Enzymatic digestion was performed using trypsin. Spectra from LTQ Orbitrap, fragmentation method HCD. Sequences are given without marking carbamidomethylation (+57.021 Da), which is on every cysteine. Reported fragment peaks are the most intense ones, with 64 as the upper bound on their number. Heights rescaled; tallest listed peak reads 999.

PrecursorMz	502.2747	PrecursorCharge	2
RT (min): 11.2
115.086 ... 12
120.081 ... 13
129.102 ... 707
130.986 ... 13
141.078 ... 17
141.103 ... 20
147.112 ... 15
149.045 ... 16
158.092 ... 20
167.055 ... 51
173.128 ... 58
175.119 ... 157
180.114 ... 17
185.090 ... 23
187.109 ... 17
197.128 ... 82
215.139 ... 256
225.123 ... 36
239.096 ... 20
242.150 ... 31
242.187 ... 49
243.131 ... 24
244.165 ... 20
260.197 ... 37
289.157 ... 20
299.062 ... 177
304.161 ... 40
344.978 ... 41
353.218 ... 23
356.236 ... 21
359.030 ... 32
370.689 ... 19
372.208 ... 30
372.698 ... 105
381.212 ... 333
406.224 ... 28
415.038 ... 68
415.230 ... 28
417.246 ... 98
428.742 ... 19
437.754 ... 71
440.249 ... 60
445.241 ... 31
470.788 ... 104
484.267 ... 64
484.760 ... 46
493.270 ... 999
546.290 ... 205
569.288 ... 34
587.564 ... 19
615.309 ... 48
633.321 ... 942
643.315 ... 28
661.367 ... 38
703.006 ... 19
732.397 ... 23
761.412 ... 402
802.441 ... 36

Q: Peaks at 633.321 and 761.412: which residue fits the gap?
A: Gap 128.091: lysine (K), residue mass 128.095.

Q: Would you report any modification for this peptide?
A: Modifications to report: none.

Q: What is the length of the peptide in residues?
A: Residue count: 8.

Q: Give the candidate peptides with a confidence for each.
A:
  ELKSEIER (99%)

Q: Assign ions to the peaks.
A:
158.09 → y1-NH3
175.12 → y1
215.14 → a2
225.12 → b2-H2O
242.19 → internal LK
243.13 → b2
304.16 → y2
353.22 → b3-H2O
372.21 → y6-H2O(2+)
372.70 → y6-NH3(2+)
381.21 → y6(2+)
417.25 → y3
437.75 → y7(2+)
440.25 → b4-H2O
493.27 → parent-H2O(2+)
546.29 → y4
569.29 → b5-H2O
615.31 → y5-H2O
633.32 → y5
761.41 → y6

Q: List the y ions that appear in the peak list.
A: y1, y2, y3, y4, y5, y6 and y7.

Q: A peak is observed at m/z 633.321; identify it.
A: m/z 633.321 corresponds to y5, i.e. the last 5 residues (SEIER), charge 1+.

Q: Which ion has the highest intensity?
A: m/z 493.270, ion parent-H2O(2+), the whole peptide after loss of water.